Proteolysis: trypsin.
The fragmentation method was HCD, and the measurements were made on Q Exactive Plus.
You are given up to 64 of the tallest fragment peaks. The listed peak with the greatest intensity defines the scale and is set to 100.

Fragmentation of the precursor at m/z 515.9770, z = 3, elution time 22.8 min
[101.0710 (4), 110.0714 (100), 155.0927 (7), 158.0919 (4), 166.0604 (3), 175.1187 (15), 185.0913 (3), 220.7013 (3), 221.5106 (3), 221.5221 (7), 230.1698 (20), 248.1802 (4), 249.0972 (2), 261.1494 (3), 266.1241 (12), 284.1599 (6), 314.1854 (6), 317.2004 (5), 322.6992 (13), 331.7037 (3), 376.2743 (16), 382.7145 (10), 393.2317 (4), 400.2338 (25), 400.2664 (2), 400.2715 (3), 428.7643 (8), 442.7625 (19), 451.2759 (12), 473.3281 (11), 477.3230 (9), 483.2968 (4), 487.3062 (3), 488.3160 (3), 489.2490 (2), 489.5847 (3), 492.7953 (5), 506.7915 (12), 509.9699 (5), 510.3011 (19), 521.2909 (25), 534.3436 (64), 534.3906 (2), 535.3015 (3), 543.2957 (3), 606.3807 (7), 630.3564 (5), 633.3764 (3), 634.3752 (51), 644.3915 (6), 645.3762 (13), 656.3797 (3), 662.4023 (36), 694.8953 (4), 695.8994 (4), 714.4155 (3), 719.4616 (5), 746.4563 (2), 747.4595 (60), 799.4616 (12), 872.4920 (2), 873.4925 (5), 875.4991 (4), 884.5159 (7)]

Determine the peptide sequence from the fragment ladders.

Precursor: m/z 515.9770; charge: 3+; neutral mass: 1544.909 Da.

Reading from the C-terminal end, the y series starts at water plus a proton (19.018):
y1 376.2743: +357.2565 = K(+229.16)
y2 477.3230: +101.0487 = T
y3 534.3436: +57.0206 = G
y4 662.4023: +128.0587 = Q
y5 799.4616: +137.0593 = H
Remaining mass between the last y ion and MH+: 746.45 = perhaps C(+57.02) + K(+229.16), after taking off the terminal +229.16 (order unknown)

Here is the b series, read from the N-terminus and starting from a proton (1.007):
b1 393.2317: +392.2244 = Y with the terminal +229.16
b2 521.2909: +128.0592 = Q
b3 634.3752: +113.0843 = L/I
b4 747.4595: +113.0843 = L/I
b5 884.5159: +137.0564 = H

The sequence assigned to this spectrum is (+229.16)-YQLIHQGTK(+229.16), and its computed mass is 1544.908 Da. Caveat: nothing in these steps tells L from I.

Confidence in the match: very strong
What each peak is: immonium H = 110.07, y3 = 534.34, b4 = 747.46, b3 = 634.38, y4 = 662.40, b2 = 521.29, y5++ = 400.23, whole tag = 230.17, b5++ = 442.76, prec-NH3+++ = 510.30, y1 = 376.27, y4-NH3 = 645.38, y4-H2O++ = 322.70, b6++ = 506.79, internal-HQ = 266.12, y5 = 799.46, y2 = 477.32, b5 = 884.52, a3 = 606.38, y4-H2O = 644.39, a4 = 719.46, prec-H2O+++ = 509.97, immonium Q = 101.07, b1 = 393.23, b7++ = 535.30, y4++ = 331.70